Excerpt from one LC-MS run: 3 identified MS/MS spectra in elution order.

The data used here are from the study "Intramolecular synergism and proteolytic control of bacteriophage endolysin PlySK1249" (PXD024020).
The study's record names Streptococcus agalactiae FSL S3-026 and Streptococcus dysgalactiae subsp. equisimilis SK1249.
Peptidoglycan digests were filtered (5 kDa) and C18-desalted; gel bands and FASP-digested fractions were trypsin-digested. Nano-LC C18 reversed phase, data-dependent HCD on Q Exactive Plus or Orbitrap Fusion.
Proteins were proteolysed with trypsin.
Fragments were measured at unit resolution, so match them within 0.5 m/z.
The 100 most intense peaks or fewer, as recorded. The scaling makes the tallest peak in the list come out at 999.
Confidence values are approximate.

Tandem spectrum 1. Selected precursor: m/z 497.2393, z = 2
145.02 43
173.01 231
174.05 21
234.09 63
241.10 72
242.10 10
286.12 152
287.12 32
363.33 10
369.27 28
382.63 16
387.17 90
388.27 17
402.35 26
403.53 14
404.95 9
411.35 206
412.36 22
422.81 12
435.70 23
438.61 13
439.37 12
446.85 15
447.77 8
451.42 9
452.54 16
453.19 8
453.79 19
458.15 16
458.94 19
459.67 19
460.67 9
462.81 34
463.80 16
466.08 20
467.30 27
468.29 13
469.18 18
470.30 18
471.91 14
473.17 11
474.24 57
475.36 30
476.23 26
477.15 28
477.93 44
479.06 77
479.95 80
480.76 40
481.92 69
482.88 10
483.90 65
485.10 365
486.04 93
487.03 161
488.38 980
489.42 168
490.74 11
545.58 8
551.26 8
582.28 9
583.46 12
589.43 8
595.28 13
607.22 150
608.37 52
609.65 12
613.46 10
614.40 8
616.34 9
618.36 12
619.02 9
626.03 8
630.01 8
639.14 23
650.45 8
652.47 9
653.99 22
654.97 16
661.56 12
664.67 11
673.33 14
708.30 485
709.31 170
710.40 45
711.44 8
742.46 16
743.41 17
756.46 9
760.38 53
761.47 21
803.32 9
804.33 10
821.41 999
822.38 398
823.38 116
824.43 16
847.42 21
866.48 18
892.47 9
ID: TALTDEESK
ID confidence: almost certain, 99%
Bonds covered: 5 of 8
Stretches of unproven order: T1-A2, D5-E7
Ions assigned: 145.02 a2; 173.01 b2; 234.09 y2; 286.12 b3; 369.27 b4-H2O; 387.17 b4; 388.27 b4 isotope; 411.35 y7²⁺; 488.38 p-H2O²⁺; 607.22 y5; 608.37 y5 isotope; 708.30 y6; 709.31 y6 isotope; 760.38 b7; 761.47 b7 isotope; 821.41 y7; 822.38 y7 isotope; 847.42 b8

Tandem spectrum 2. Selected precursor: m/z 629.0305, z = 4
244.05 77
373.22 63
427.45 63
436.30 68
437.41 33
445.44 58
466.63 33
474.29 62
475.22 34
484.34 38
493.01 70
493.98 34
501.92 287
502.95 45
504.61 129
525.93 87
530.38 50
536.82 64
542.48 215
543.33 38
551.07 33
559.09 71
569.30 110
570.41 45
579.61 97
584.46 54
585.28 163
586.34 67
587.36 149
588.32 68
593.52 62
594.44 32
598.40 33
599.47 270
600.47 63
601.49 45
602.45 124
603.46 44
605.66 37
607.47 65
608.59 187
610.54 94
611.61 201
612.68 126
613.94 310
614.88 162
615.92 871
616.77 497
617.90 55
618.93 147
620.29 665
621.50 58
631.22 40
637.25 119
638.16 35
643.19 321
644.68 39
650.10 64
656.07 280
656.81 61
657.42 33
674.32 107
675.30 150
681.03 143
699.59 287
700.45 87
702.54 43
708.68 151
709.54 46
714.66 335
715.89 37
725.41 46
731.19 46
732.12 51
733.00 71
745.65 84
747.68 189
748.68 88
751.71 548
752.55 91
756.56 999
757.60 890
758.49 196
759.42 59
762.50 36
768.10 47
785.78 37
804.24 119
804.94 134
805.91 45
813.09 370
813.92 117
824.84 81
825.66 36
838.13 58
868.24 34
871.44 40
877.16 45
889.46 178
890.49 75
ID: DQETLSSQLNSIM(ox)GDDNNHNHK
ID confidence: almost certain, 99%
Bonds covered: 11 of 21
Stretches of unproven order: D1-Q2, S7-Q8, G14-K22
Ions assigned: 244.05 b2; 373.22 b3; 474.29 b4; 525.93 y9²⁺; 542.48 y14³⁺; 569.30 b5-H2O; 570.41 b5-H2O isotope; 587.36 b5; 588.32 b5 isotope; 599.47 y10²⁺; 602.45 b11²⁺; 613.94 y16³⁺; 643.19 y17³⁺; 656.07 y11²⁺; 674.32 b6; 699.59 y12²⁺; 714.66 y19³⁺; 756.56 y13²⁺; 813.09 y14²⁺; 889.46 b8; 890.49 b8 isotope

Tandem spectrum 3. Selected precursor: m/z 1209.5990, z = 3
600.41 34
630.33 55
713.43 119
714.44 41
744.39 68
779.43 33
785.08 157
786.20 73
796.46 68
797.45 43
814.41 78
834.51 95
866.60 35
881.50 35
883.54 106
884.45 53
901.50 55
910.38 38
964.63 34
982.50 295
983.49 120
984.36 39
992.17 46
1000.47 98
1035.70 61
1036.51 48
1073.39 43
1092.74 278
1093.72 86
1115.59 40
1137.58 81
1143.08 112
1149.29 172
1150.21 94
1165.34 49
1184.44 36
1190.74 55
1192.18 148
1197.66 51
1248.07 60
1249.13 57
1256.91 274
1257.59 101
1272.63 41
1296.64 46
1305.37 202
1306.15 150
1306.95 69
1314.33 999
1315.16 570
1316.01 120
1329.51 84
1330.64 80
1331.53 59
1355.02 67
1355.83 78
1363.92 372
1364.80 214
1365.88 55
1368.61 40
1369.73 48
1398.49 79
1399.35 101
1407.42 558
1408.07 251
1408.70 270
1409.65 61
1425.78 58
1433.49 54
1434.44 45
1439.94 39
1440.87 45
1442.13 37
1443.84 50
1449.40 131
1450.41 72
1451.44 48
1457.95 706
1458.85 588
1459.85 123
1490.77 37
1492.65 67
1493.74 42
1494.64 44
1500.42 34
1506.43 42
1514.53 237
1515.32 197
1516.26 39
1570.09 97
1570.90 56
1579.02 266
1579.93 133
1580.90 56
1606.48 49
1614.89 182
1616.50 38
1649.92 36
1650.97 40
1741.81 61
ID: VTQAAEITSVDNTINSDTVVSIGHTESINPDDGVK
ID confidence: almost certain, 99%
Bonds covered: 17 of 34
Stretches of unproven order: V1-T2, Q3-A5, N12-T13, D17-V19, S21-I22, G23-I28, P30-K35
Ions assigned: 600.41 b6; 630.33 y6; 713.43 b7; 714.44 b7 isotope; 744.39 y7; 785.08 y15²⁺; 796.46 b8-H2O; 814.41 b8; 834.51 y16²⁺; 883.54 b9-H2O; 901.50 b9; 982.50 b10-H2O; 983.49 b10-H2O isotope; 992.17 y19²⁺; 1000.47 b10; 1035.70 y20²⁺; 1092.74 y21²⁺; 1115.59 b11; 1143.08 y33³⁺; 1149.29 y22²⁺; 1256.91 y24²⁺; 1314.33 y25²⁺; 1363.92 y26²⁺; 1368.61 y13; 1407.42 y27²⁺; 1425.78 b14-H2O; 1443.84 b14; 1457.95 y28²⁺; 1514.53 y29²⁺; 1579.02 y30²⁺